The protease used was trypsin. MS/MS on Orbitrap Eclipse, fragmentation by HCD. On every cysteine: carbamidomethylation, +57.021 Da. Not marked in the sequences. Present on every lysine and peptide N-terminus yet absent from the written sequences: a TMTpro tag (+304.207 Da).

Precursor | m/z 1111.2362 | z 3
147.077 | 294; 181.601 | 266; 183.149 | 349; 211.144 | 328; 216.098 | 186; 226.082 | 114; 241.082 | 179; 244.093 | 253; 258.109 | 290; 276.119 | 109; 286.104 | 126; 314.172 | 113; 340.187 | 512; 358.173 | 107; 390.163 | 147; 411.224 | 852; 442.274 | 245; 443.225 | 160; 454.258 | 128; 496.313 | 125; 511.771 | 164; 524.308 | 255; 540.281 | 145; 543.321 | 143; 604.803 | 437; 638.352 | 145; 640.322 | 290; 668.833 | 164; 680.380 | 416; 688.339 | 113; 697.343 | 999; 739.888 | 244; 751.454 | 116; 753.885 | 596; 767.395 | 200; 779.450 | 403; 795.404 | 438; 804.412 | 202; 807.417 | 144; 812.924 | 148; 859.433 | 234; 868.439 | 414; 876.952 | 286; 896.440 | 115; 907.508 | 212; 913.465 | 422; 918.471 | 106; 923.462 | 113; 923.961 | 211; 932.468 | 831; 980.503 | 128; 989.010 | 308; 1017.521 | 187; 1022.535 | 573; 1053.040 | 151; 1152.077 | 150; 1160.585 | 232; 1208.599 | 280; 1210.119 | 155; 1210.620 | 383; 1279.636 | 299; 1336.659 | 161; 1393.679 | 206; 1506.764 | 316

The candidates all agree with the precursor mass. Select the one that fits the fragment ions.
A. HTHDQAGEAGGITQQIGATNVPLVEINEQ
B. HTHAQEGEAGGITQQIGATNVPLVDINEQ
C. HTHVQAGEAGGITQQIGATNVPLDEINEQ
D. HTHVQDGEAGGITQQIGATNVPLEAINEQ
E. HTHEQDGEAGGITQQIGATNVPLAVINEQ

Choose D, HTHVQDGEAGGITQQIGATNVPLEAINEQ. b and y ion matches: 8 for A, 6 for B, 9 for C, 31 for D and 6 for E.

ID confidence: 0.99
Peak annotations: y1 +Q = 147.08 | y2 +E = 276.12 | y3 +N = 390.16 | y8 = 913.47 | b1 +H = 442.27 | b2 +T = 543.32 | b3 +H = 680.38 | b4 +V = 779.45 | b5 +Q = 907.51 | b5++ = 454.26 | b6 +D = 1022.54 | b6++ = 511.77 | b7++ +G = 540.28 | b8 +E = 1208.60 | b8++ = 604.80 | b9 +A = 1279.64 | b9++ = 640.32 | b10 +G = 1336.66 | b10++ = 668.83 | b11 +G = 1393.68 | b11++ = 697.34 | b12 +I = 1506.76 | b12++ = 753.89 | b13++ +T = 804.41 | b14++ +Q = 868.44 | b15++ +Q = 932.47 | b16++ +I = 989.01 | b17++ +G = 1017.52 | b18++ +A = 1053.04 | b20++ +TN = 1160.59 | b21++ +V = 1210.12 | y2-H2O = 258.11 | y8-NH3 = 896.44 | b11-H2O++ = 688.34 | b13-H2O++ = 795.40 | b14-H2O++ = 859.43 | b15-H2O++ = 923.46 | b15-NH3++ = 923.96 | b16-NH3++ = 980.50 | b20-NH3++ = 1152.08 | a4 = 751.45 | internal PL-CO = 183.15 | internal PL = 211.14 | internal TN = 216.10 | internal QD = 244.09 | internal LEA = 314.17 | internal PLE = 340.19 | internal TQQ = 358.17 | internal PLEA = 411.22 | internal PLEAI = 524.31 | internal PLEAIN = 638.35 | b21++ isotope = 1210.62